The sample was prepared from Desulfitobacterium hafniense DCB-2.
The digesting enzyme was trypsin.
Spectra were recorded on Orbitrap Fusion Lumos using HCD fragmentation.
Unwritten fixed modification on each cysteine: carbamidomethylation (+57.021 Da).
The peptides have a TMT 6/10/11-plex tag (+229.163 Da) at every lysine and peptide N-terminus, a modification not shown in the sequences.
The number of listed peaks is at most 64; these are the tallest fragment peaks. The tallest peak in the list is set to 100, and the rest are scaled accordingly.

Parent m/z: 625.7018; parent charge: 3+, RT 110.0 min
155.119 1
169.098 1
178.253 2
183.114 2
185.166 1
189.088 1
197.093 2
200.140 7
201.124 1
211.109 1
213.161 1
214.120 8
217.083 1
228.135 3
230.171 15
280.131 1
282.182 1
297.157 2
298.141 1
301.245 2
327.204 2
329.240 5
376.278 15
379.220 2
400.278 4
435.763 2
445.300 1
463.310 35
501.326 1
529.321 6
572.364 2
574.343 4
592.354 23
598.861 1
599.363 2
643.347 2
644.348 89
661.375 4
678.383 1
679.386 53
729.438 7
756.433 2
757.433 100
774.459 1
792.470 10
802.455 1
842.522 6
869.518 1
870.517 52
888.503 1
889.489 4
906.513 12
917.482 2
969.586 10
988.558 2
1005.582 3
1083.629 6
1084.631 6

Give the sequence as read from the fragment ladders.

The precursor at m/z 625.7018, charge 3+, has a neutral mass of 1874.084 Da.

y series, reading in from the C-terminus, initial value water plus a proton (19.018):
y1 376.278: +357.260 = K(+229.16)
y2 463.310: +87.032 = S
y3 592.354: +129.044 = E
y4 679.386: +87.032 = S
y5 792.470: +113.084 = L/I
y6 906.513: +114.043 = N
y7 1005.582: +99.069 = V
From the last y ion up to MH+: 869.51 = an unassigned stretch

Reading the b ions from the N-terminus, with a proton (1.007) as the start:
b1 329.240: +328.233 = V with the terminal +229.16
b2 400.278: +71.038 = A
b3 529.321: +129.043 = E
b4 644.348: +115.027 = D
b5 757.433: +113.085 = L/I
b6 870.517: +113.084 = L/I
b7 969.586: +99.069 = V
b8 1083.629: +114.043 = N

Match: VAEDLIVNLSESK, calculated mass 1874.077 Da. Note that the steps do not separate L from I.

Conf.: 99%
What each peak is: 183.114 internal LS-H2O, 185.166 internal IV-CO, 189.088 internal SE-CO, 200.140 internal NL-CO, 201.124 internal LS, 213.161 internal IV, 214.120 internal VN, 217.083 internal SE, 228.135 internal NL, 230.171 whole tag, 301.245 a1, 327.204 internal IVN, 329.240 b1, 376.278 y1, 400.278 b2, 445.300 y2-H2O, 463.310 y2, 501.326 a3, 529.321 b3, 574.343 y3-H2O, 592.354 y3, 644.348 b4, 661.375 y4-H2O, 679.386 y4, 729.438 a5, 757.433 b5, 774.459 y5-H2O, 792.470 y5, 842.522 a6, 870.517 b6, 888.503 y6-H2O, 889.489 y6-NH3, 906.513 y6, 969.586 b7, 988.558 y7-NH3, 1005.582 y7, 1083.629 b8, 1084.631 b8 13C